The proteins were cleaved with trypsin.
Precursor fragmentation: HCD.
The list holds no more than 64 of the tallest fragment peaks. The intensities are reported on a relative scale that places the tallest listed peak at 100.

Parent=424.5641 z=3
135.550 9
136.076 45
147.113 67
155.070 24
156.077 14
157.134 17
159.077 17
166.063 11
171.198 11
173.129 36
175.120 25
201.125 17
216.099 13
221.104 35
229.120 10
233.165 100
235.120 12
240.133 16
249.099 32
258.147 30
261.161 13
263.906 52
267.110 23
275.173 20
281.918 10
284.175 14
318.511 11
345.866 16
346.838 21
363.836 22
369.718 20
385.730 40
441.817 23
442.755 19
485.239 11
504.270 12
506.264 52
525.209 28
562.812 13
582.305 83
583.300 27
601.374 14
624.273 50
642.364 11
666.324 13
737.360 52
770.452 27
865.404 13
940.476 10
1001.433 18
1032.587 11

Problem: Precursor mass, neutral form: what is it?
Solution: The expression (m/z − 1.00728) × 3 evaluates to 1270.670 Da.

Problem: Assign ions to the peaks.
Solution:
y1: 147.113
a2: 233.165
y2-17: 258.147
b2: 261.161
y2: 275.173
y6(2+): 369.718
y9(2+): 506.264
y10(2+): 562.812
y5: 601.374
y8: 940.476

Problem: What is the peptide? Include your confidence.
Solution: FLASDHNVIQK (prob. 99%)

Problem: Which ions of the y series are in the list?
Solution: y1, y2, y5, y6, y8, y9 and y10.

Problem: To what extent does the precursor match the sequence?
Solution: The m/z should be 424.5629 in theory, so the error is +2.7 ppm.

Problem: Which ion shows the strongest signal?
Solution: It is a2 at m/z 233.165: the first 2 residues (FL), charge 1+, minus CO.